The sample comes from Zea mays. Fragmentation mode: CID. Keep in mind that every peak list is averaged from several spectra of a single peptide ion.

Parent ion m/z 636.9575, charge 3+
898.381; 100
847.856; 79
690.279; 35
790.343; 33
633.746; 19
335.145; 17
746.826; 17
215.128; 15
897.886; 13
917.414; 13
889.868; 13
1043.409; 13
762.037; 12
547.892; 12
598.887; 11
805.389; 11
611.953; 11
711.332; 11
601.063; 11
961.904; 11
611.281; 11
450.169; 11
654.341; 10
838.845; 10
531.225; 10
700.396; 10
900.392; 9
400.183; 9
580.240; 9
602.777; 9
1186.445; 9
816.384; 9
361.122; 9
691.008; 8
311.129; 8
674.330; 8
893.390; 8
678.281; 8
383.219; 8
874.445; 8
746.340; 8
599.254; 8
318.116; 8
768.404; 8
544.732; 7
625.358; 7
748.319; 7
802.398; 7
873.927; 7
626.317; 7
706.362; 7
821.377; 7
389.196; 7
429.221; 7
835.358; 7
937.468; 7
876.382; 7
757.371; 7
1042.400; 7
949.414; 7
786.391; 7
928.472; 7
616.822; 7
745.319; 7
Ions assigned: 335.15: y2; 450.17: y3; 678.28: y5; 1042.40: y8; 633.75: y10²⁺; 690.28: y11²⁺; 746.83: y12²⁺; 790.34: y13²⁺; 847.86: y14²⁺; 898.38: y15²⁺; 599.25: y15³⁺; 318.12: y2-NH3; 838.85: y14-H2O²⁺; 889.87: y15-NH3²⁺
Peptide candidates:
1. ITDSIISHGC[+57.0215]FLDN[+0.9840]C[+57.0215]R, 99%
Modified residues: carbamidomethylation on C10, deamidation on N14 and carbamidomethylation on C15; Calculated mass: 1907.8506 Da; Explained intensity: 45%; Cleavages seen: 10 of 15; Stretches of unproven order: S7-H8, G9-F11, L12-D13, C15-R16